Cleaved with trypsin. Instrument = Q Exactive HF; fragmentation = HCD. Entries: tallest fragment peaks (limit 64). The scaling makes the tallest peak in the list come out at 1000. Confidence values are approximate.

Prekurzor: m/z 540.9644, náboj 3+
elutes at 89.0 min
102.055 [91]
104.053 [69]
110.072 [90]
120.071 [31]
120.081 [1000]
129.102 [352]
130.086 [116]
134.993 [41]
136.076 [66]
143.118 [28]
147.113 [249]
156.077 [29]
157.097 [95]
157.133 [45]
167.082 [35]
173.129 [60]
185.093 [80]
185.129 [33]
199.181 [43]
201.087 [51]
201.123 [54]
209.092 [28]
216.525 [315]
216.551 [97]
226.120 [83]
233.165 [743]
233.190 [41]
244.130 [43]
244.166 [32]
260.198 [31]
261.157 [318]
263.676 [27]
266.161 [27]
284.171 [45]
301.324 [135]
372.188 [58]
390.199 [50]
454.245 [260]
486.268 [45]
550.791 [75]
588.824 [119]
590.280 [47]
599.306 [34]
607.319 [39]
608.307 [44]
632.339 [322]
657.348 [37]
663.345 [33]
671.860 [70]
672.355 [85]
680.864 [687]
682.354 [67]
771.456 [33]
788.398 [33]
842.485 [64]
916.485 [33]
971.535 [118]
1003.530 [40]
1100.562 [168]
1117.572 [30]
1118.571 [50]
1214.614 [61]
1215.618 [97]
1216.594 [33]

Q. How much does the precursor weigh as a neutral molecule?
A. Evaluating 3 × (m/z − 1.00728) gives 1619.871 Da.

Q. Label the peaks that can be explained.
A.
102.055 → E immonium
120.081 → F immonium
129.102 → y1-H2O
130.086 → y1-NH3
147.113 → y1
157.097 → internal PS-CO
157.133 → internal IA-CO
167.082 → internal PS-H2O
185.093 → internal PS
185.129 → internal IA
201.087 → internal AE
233.165 → a2
244.130 → y2-NH3
261.157 → b2
372.188 → y3-H2O
390.199 → y3
454.245 → y12^3
588.824 → y10^2
590.280 → y5
632.339 → y11^2
671.860 → b12-H2O^2
672.355 → b12-NH3^2
680.864 → b12^2
916.485 → y8

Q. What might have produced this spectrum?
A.
1. FLPSFLRGIAEENK | firm